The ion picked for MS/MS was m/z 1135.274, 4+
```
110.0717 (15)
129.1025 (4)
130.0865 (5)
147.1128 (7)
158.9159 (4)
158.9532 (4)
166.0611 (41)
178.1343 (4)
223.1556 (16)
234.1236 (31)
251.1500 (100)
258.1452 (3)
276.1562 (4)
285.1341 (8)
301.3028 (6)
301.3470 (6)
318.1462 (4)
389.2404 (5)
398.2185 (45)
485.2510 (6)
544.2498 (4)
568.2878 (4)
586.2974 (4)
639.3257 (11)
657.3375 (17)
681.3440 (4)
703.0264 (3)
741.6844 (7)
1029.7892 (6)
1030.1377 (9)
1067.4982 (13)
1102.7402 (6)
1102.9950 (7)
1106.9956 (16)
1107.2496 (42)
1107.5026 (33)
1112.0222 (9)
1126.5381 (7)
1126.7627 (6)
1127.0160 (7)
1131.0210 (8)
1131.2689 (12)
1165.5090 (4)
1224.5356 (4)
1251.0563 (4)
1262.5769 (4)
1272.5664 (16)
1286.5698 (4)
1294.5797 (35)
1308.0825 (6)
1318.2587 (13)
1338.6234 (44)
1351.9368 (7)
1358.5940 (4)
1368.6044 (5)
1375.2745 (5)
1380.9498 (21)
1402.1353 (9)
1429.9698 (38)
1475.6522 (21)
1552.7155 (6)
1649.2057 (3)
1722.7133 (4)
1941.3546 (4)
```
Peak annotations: 147.1128: y1 +K, 276.1562: y2 +E, 389.2404: y3 +L, 681.3440: y5 +YE, 1338.6234: y12, 1552.7155: y14 +VD, 1112.0222: y19^2, 741.6844: y19^3, 1251.0563: y21^2 +YD, 1649.2057: y28^2, 1722.7133: y29^2 +F, 1224.5356: y31^3 +QV, 1941.3546: y33^2 +PI, 1294.5797: y33^3, 1318.2587: y34^3 +A, 1351.9368: y35^3 +T, 1380.9498: y36^3 +S, 1429.9698: y37^3 +F, 1475.6522: y38^3 +H, 1106.9956: y38^4, 251.1500: b2 +IH, 398.2185: b3 +F, 485.2510: b4 +S, 586.2974: b5 +T, 657.3375: b6 +A, 1067.4982: b27^3, 1286.5698: b34^3, 129.1025: y1-H2O, 130.0865: y1-NH3, 258.1452: y2-H2O, 1102.9950: y19-H2O^2, 234.1236: b4-H2O^2, 568.2878: b5-H2O, 639.3257: b6-H2O, 223.1556: a2, 1131.0210: precursor-NH3^4, 285.1341: internal HF, 110.0717: immonium H, 1107.2496: y38^4 iso1, 1107.5026: y38^4 iso2, 1131.2689: precursor-NH3^4 iso1
Assignment: IHFSTAPIQVFSTYSNEDYDRRNEDVDPMAASAEYELEK
Chance of being right: 90%
Modified residues: none
Elemental formula: C198H293N51O70S
Calculated monoisotopic mass: 4537.0656 Da
Explained intensity: 79%
Bonds covered: 17 of 38
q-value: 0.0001
Source protein: Neurabin-2 (Ppp1r9b, Q6R891)
Location: 449-487

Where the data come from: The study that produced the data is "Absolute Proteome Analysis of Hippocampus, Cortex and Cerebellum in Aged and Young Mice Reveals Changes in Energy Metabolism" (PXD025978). organism=Mus musculus. The digest was prepared with trypsin. Run on Q Exactive HF, fragmented with HCD.